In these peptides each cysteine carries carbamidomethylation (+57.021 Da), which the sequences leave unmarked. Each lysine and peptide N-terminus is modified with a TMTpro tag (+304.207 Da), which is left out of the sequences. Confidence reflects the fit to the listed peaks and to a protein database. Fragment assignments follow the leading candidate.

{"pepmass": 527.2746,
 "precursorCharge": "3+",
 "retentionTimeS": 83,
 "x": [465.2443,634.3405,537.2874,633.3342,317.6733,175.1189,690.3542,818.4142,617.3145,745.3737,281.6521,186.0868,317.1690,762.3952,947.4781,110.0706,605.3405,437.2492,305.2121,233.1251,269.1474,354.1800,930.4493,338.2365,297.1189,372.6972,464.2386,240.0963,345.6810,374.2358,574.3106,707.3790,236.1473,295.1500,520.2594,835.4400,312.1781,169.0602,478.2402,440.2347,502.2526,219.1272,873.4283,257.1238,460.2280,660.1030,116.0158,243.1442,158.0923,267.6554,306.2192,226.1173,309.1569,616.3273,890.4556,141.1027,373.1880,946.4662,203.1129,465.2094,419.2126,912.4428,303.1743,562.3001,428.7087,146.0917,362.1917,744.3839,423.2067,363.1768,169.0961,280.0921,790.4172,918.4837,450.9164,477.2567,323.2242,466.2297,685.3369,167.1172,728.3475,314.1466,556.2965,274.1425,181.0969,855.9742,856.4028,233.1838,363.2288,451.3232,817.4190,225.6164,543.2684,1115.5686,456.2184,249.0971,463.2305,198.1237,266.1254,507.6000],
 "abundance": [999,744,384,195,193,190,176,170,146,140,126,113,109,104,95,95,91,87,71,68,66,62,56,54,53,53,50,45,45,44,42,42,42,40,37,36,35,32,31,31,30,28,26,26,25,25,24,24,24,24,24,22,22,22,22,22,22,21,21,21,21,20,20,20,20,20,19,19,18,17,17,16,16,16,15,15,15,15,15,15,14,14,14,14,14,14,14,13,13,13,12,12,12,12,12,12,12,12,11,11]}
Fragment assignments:
m/z 110.0706: imm. H
m/z 141.1027: int(PA-CO)
m/z 158.0923: y1-NH3
m/z 169.0961: int(PA)
m/z 175.1189: y1
m/z 186.0868: int(GQ)
m/z 198.1237: int(QP-CO)
m/z 226.1173: int(QP)
m/z 257.1238: int(QQ)
m/z 266.1254: int(QH)
m/z 269.1474: y4^2
m/z 295.1500: y2-NH3
m/z 305.2121: cleaved tag
m/z 309.1569: y5-NH3^2
m/z 312.1781: y2
m/z 314.1466: int(GQQ)
m/z 317.6733: y5^2
m/z 363.1768: int(PQH)
m/z 373.1880: y6-NH3^2
m/z 423.2067: y3-NH3
m/z 437.2492: a1
m/z 440.2347: y3
m/z 460.2280: int(PPQH)
m/z 465.2443: b1
m/z 520.2594: y4-NH3
m/z 537.2874: y4
m/z 562.3001: b2
m/z 605.3405: a3
m/z 617.3145: y5-NH3
m/z 633.3342: b3
m/z 634.3405: y5
m/z 690.3542: b4
m/z 745.3737: y6-NH3
m/z 762.3952: y6
m/z 790.4172: a5
m/z 818.4142: b5
m/z 873.4283: y7-NH3
m/z 890.4556: y7
m/z 930.4493: y8-NH3
m/z 946.4662: b6
m/z 947.4781: y8
m/z 1115.5686: y10
Candidate: CPAGQQPPQHR
Confidence: very high, 99%
Close rivals: -
Chemical formula: C60[13C]7H107N21[15N]2O19S; Calculated mass: 1578.8010 Da; Precursor error: +0.6 ppm; Matched intensity: 74%; Cleavages seen: 10 of 10; Protein: Neurabin-2 (PPP1R9B, Q96SB3); Organism: Homo sapiens; Precursor neutral mass: 1578.802 Da

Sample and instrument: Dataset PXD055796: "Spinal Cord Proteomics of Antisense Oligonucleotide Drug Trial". The biological source of the sample is Homo sapiens. Recorded for this sample: run type: fraction series; material: spinal cord tissue; extract: high-pH reversed-phase peptide fraction; fraction: 56. The protein sample was treated with trypsin for digestion. Setup: Orbitrap Astral, HCD.